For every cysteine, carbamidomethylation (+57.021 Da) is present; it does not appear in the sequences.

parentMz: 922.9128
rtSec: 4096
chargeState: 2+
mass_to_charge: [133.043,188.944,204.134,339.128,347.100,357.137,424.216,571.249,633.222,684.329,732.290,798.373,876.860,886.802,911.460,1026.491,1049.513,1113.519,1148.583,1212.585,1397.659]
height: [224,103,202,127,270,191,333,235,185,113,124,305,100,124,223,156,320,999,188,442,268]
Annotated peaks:
| m/z | ion |
|---|---|
| 204.134 | y2 |
| 424.216 | y4 |
| 571.249 | y5 |
| 684.329 | y6 |
| 798.373 | y7 |
| 911.460 | y8 |
| 1026.491 | y9 |
| 1113.519 | y10 |
| 1212.585 | y11 |
| 1397.659 | y13 |
| 347.100 | b3 |
| 633.222 | b6 |
| 732.290 | b7 |
| 1049.513 | y10-CH4SO |
| 1148.583 | y11-CH4SO |
| 133.043 | imm. C(cam) |
Interpretation: ADCTGQVSDINLM[+15.9949]GYGK
Match confidence: almost certain, 99%
Modifications: oxidation on M13
Chemical formula: C75H121N21O29S2
Calculated monoisotopic mass: 1843.8080 Da
Precursor error: +1.6 ppm
Intensity explained: 88%
Bonds covered: 11 of 16
Precursor neutral mass: 1843.811 Da

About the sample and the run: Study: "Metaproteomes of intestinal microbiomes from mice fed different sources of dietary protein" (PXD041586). Sample details: strain: C57BL/6J; material: feces; treatment: 20% casein protein diet. Digestion enzyme: trypsin. For these measurements the instrument was Q Exactive HF and fragmentation was done by HCD.